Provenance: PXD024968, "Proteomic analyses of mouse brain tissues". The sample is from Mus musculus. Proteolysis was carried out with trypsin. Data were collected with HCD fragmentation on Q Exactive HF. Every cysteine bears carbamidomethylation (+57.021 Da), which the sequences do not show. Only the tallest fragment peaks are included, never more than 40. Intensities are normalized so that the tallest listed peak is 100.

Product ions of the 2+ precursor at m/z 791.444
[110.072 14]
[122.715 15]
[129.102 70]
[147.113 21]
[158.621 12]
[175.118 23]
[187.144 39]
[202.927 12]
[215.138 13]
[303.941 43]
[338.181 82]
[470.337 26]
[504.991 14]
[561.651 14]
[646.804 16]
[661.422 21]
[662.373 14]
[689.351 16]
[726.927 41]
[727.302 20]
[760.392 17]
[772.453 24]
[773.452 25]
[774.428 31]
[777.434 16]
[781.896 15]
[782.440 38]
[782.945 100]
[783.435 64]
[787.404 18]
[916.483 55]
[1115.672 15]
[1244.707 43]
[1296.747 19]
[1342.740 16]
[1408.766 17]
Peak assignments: imm. H (110.07) | y1 (175.12) | y2 (338.18) | y11(2+) (726.93) | b6 (777.43) | parent-18(2+) (782.44) | y7-17 (916.48) | b9 (1115.67) | b10 (1244.71) | y10 (1296.75)
Candidates: {"ERLHLQPIKEYR": 0.95}
Modifications: none | Molecular formula: C71H116N22O19 | Calculated monoisotopic mass: 1580.8787 Da | Explained intensity: 33% | Cleavages seen: 6 of 11 | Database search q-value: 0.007 | From protein: Ryanodine receptor 1 (Ryr1, E9PZQ0) | Protein positions: 820-831